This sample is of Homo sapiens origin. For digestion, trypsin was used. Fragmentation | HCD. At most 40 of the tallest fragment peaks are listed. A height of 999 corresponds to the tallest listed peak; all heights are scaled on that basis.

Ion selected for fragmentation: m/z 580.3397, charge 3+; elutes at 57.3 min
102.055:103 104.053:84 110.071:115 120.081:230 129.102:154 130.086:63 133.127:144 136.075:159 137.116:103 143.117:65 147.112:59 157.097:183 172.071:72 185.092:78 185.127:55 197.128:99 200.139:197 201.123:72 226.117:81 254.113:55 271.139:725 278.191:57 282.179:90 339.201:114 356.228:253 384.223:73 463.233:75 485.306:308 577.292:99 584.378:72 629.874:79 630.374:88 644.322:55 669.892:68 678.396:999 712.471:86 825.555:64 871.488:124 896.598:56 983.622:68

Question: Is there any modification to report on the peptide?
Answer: No, none.

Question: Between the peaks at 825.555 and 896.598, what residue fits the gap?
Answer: The distance between the peaks is 71.043, which fits the residue mass of alanine (A), 71.037.

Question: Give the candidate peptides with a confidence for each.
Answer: VGNIPSSTSALKVPQLK - firm, 99%

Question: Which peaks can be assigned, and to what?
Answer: 678.40 [y_13^2+], 271.14 [b_3], 485.31 [y_4], 356.23 [a_4], 157.10 [b_2], 129.10 [a_2], 339.20 [internal PQL], 197.13 [internal VP], 630.37 [y_12^2+ isotope], 712.47 [y_6], 226.12 [internal PQ], 629.87 [y_12^2+], 185.09 [internal PS], 384.22 [b_4], 584.38 [y_5], 172.07 [internal GN], 983.62 [y_9], 825.56 [y_7], 130.09 [y_1-NH3], 147.11 [y_1], 896.60 [y_8], 185.13 [internal AL], 254.11 [b_3-NH3]

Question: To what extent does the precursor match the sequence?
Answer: The calculated m/z is 580.3402, so the error is -0.9 ppm.

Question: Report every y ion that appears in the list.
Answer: y1, y4, y5, y6, y7, y8, y9, y12 and y13.

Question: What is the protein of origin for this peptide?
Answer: Breast cancer type 1 susceptibility protein (BRCA1, P38398), residues 1590 to 1606.

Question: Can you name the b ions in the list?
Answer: b2, b3 and b4.